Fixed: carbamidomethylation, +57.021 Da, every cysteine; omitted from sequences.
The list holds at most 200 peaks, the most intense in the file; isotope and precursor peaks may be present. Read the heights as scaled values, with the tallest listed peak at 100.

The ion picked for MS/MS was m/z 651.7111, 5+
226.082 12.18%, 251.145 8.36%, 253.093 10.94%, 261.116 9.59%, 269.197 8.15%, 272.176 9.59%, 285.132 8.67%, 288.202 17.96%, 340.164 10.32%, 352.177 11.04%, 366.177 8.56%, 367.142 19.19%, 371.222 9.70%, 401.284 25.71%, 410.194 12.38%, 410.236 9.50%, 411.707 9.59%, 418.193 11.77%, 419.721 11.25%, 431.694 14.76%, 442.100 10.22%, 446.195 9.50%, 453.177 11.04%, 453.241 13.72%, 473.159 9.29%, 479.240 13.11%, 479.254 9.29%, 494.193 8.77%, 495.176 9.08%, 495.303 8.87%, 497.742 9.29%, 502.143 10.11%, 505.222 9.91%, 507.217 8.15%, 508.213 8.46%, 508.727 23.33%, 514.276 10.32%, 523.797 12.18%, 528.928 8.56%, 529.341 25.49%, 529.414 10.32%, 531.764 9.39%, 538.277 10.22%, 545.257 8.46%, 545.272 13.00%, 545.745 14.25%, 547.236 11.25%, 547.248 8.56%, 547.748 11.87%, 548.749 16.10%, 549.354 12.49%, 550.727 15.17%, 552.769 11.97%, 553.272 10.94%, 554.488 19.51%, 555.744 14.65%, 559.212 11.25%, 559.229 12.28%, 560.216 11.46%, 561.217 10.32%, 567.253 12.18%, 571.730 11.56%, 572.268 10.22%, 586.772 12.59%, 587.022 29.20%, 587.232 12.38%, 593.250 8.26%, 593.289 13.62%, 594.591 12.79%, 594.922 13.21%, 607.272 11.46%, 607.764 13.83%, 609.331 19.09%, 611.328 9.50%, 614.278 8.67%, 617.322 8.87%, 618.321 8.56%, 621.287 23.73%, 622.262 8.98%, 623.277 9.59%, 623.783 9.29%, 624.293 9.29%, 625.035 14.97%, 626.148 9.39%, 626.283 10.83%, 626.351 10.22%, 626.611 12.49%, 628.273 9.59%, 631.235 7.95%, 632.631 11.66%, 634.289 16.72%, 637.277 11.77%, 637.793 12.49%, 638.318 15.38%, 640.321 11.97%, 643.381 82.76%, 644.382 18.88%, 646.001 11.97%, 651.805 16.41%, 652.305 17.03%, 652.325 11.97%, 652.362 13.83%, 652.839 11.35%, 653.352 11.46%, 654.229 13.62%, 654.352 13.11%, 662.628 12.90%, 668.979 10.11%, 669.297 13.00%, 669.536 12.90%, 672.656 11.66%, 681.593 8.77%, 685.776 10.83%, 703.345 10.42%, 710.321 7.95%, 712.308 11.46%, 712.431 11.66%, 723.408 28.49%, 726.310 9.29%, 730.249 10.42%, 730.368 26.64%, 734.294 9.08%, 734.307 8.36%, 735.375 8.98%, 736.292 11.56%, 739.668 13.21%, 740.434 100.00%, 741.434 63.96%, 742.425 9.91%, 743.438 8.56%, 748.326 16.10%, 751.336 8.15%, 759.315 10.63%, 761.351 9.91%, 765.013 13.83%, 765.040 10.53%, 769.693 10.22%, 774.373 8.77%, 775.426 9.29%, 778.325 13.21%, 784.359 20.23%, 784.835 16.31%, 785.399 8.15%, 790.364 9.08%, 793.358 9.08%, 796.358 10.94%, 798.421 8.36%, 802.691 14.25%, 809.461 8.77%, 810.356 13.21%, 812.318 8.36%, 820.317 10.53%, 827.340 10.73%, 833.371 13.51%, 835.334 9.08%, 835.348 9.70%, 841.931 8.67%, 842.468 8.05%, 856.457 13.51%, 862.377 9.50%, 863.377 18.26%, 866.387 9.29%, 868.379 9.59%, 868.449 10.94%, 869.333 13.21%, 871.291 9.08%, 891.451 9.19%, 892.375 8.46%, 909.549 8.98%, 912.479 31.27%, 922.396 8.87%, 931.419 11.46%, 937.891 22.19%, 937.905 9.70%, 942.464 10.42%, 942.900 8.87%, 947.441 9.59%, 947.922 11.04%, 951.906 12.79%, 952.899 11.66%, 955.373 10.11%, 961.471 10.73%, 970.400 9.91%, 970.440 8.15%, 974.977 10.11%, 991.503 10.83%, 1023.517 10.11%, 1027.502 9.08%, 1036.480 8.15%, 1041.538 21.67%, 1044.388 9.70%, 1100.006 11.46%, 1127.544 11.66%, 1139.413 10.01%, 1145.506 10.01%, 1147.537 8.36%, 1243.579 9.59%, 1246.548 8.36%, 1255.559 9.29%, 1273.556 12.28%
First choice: KFTSTCHFTYPASHDLHLAQGDPNQLLR (90%)
Mods: only the fixed ones; Elemental formula: C144H216N42O43S; Precursor mass error: -16.4 ppm; Intensity explained: 22%; Bonds covered: 10 of 27; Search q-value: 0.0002; Precursor neutral mass: 3253.519 Da; Order taken from the database: K1-H7, T9-Y10, P11-H14, D15-Q20, G21-D22, L27-R28
Peak annotations:
288.20	y2
366.18	internal HDL
401.28	y3
419.72	y7-NH3²⁺
431.69	b7²⁺
453.24	internal PNQL
479.25	internal DLHL
505.22	b8²⁺
508.21	internal PASHD
529.34	y4
547.24	b9-NH3²⁺
626.35	y5-NH3
628.27	b10-H2O²⁺
637.28	b10²⁺
643.38	y5
644.38	y5+i
723.41	y6-NH3
740.43	y6
741.43	y6+i
833.37	b14²⁺
862.38	b7
912.48	y8
991.50	y18²⁺
1023.52	y9-NH3
1255.56	b10-H2O
1273.56	b10

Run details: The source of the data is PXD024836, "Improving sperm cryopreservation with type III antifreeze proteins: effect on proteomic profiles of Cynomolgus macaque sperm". Experimental condition: organism: Macaca fascicularis; material: sperm. The peptides result from digestion with trypsin. Spectra from timsTOF Pro.